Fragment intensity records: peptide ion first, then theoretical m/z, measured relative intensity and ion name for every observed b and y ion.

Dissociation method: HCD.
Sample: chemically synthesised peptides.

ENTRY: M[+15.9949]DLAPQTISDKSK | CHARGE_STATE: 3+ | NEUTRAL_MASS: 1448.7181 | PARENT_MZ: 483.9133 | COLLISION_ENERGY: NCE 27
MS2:
564.299	100 y5
502.275	75 y9²⁺
778.430	45 y7
537.793	41 y10²⁺
447.191	41 b4
677.383	35 y6
376.154	26 b3
263.070	19 b2
594.335	13 y11²⁺
652.314	13 b12²⁺
651.849	12 y12²⁺
339.195	11 y6²⁺
477.267	10 y4
362.240	10 y3
773.350	9 b7
672.302	9 b6
389.719	8 y7²⁺
234.145	7 y2
282.653	7 y5²⁺
1003.542	5 y9
544.244	5 b5
147.113	5 y1
906.489	3 y8
453.748	3 y8²⁺
181.624	2 y3²⁺
//

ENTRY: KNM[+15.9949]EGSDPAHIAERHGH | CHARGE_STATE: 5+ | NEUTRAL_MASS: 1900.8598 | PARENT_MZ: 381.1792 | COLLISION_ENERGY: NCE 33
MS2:
156.077	100 y1
375.528	99 y10³⁺
478.744	79 y8²⁺
706.338	76 y6
410.215	60 y7²⁺
562.789	54 y10²⁺
514.263	45 y9²⁺
819.422	43 y7
319.499	35 y8³⁺
390.181	33 b3
353.673	32 y6²⁺
213.098	16 y2
243.145	15 b2
635.301	14 y5
195.594	13 b3²⁺
506.258	11 y4
350.157	10 y3
260.115	10 b4²⁺
620.302	9 y11²⁺
413.871	9 y11³⁺
343.178	8 y9³⁺
//

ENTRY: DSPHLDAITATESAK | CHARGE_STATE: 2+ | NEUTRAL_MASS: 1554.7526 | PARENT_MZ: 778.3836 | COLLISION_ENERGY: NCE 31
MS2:
677.354	100 y13²⁺
1006.505	81 y10
1119.589	68 y11
437.178	51 b4
628.828	48 y12²⁺
707.357	29 y7
891.478	26 y9
305.182	25 y3
550.262	22 b5
736.326	20 b7
849.410	19 b8
1256.648	18 y12
820.441	17 y8
147.113	16 y1
665.289	15 b6
606.309	14 y6
218.150	13 y2
535.272	13 y5
720.870	10 y14²⁺
434.225	9 y4
1021.495	7 b10
950.458	6 b9
300.119	5 b3
1251.585	4 b12
475.733	2 b9²⁺
561.775	2 b11²⁺
1353.701	2 y13
//

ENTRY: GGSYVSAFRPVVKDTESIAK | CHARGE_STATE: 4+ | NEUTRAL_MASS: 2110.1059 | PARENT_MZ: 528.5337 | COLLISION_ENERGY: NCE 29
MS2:
582.996	100 y16³⁺
549.974	91 y15³⁺
824.457	84 y15²⁺
637.351	26 y17³⁺
147.113	26 y1
763.383	22 y7
780.941	20 y14²⁺
873.991	20 y16²⁺
745.422	13 y13²⁺
648.356	11 y6
115.050	10 b2
520.963	9 y14³⁺
495.777	9 y9²⁺
202.082	9 b3
666.362	8 y18³⁺
218.150	8 y2
593.838	6 y11²⁺
547.309	6 y5
891.478	5 y8
685.369	5 y19³⁺
418.266	4 y4
565.290	3 b16³⁺
446.243	3 y8²⁺
522.275	3 b15³⁺
//

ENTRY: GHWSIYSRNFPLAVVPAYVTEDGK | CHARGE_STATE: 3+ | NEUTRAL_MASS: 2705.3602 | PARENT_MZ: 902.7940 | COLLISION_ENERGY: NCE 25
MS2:
979.473	100 y9
814.920	61 b14²⁺
765.386	55 b13²⁺
195.088	44 b2
864.454	44 b15²⁺
1256.647	29 y22²⁺
729.867	27 b12²⁺
1078.542	25 y10
1248.591	24 b10
381.167	22 b3
1163.608	21 y21²⁺
624.799	19 b10²⁺
490.240	19 y9²⁺
1063.549	18 y19²⁺
882.420	15 y8
673.325	13 b11²⁺
1177.610	12 y11
549.251	12 y5
204.134	11 y2
539.774	9 y10²⁺
581.283	9 b5
744.346	8 b6
1727.902	7 b15
468.199	6 b4
147.113	4 y1
//

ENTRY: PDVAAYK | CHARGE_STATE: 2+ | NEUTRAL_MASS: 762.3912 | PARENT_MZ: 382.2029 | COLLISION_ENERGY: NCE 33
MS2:
147.113	100 y1
213.087	80 b2
310.176	57 y2
666.346	50 y6
452.250	31 y4
381.213	29 y3
312.155	25 b3
551.319	25 y5
383.193	19 b4
//

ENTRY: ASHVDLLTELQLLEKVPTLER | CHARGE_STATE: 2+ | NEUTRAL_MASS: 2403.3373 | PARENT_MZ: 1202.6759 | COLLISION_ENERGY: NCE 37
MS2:
296.135	100 b3
615.346	70 y5
510.231	66 b5
623.315	53 b6
175.119	35 y1
736.399	31 b7
1438.863	31 y12
395.204	30 b4
842.509	29 y7
1084.636	29 y9
1668.953	29 y14
1325.779	20 y11
714.414	20 y6
971.552	19 y8
1197.720	14 y10
966.489	12 b9
//

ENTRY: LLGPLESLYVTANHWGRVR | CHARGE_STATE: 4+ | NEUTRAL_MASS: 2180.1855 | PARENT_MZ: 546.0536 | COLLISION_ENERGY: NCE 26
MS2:
652.346	100 y17³⁺
679.857	66 y11²⁺
598.326	46 y10²⁺
844.437	42 y14²⁺
779.916	41 y13²⁺
548.792	37 y9²⁺
633.339	34 y16³⁺
227.175	26 b2
736.399	20 y12²⁺
900.979	16 y15²⁺
690.041	14 y18³⁺
453.574	9 y11³⁺
710.408	8 b7
399.220	7 y10³⁺
498.268	7 y8²⁺
823.492	7 b8
462.749	5 y7²⁺
623.376	5 b6
175.119	2 y1
//

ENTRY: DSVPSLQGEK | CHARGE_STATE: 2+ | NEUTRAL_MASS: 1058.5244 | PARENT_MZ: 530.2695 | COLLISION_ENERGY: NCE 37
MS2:
758.404	100 y7
379.706	35 y7²⁺
661.352	30 y6
203.066	20 b2
574.320	15 y5
333.177	13 y3
461.235	11 y4
147.113	7 y1
857.473	2 y8
276.155	2 y2
302.135	1 b3
399.187	1 b4
944.505	1 y9
//